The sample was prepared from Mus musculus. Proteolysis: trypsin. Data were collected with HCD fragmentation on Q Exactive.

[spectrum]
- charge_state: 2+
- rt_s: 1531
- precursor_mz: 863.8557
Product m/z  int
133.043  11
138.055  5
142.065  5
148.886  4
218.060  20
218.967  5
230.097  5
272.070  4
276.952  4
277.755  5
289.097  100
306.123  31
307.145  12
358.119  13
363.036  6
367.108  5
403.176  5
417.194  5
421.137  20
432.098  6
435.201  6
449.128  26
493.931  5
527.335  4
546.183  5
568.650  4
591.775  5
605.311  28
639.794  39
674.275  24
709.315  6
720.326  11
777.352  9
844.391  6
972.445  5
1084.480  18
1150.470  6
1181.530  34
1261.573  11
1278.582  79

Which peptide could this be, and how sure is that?
C[Carbamidomethyl]GAC[Carbamidomethyl]PPGYSGN[Deamidated]GIQC[Carbamidomethyl]K, secure

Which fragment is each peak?
b3: 289.097
y12: 1278.582
y12^2: 639.794
y11: 1181.530
y5: 605.311
b4: 449.128
b2: 218.060
y10: 1084.480
y2: 307.145
a1: 133.043
y7: 777.352
y3: 435.201
b5: 546.183
y3-H2O: 417.194

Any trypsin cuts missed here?
No missed sites.

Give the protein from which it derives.
Thrombospondin-1 (Thbs1, P35441), residues 572 to 587.

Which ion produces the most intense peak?
m/z: 289.097 | Ion: b3 | Description: the first 3 residues (CGA), charge 1+

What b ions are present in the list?
b2, b3, b4 and b5.